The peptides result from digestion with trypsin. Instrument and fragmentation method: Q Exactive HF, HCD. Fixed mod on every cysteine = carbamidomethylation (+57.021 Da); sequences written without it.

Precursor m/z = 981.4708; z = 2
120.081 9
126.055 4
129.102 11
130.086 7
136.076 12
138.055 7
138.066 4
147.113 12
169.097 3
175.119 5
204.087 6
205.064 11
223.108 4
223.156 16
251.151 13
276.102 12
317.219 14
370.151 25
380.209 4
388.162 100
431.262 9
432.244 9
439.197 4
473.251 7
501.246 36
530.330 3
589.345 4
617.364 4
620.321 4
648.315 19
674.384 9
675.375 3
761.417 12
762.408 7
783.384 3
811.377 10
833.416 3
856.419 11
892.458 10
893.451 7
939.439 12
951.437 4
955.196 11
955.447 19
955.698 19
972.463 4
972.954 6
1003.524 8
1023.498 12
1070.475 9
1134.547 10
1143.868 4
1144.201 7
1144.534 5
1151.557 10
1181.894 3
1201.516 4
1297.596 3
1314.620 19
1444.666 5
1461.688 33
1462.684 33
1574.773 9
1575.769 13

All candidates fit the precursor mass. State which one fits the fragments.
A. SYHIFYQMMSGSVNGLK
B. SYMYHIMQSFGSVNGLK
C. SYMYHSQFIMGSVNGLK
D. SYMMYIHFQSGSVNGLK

Option A.

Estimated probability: 0.99
Fragment annotation: 120.081 -> imm(F); 129.102 -> y1-H2O+; 130.086 -> y1-NH3+; 136.076 -> imm(Y); 147.113 -> y1+; 223.108 -> a2+; 223.156 -> internal HI-CO; 251.151 -> internal HI; 276.102 -> internal MSG; 317.219 -> y3+; 370.151 -> b3-H2O+; 388.162 -> b3+; 431.262 -> y4+; 439.197 -> internal FYQ; 473.251 -> a4+; 501.246 -> b4+; 530.330 -> y5+; 617.364 -> y6+; 620.321 -> a5+; 648.315 -> b5+; 674.384 -> y7+; 761.417 -> y8+; 783.384 -> a6+; 811.377 -> b6+; 856.419 -> y15++; 892.458 -> y9+; 939.439 -> b7+; 972.463 -> precursor-H2O++; 972.954 -> precursor-NH3++; 1023.498 -> y10+; 1070.475 -> b8+; 1151.557 -> y11+; 1201.516 -> b9+; 1297.596 -> y12-NH3+; 1314.620 -> y12+; 1444.666 -> y13-NH3+; 1461.688 -> y13+; 1462.684 -> y13+ iso1; 1574.773 -> y14+; 1575.769 -> y14+ iso1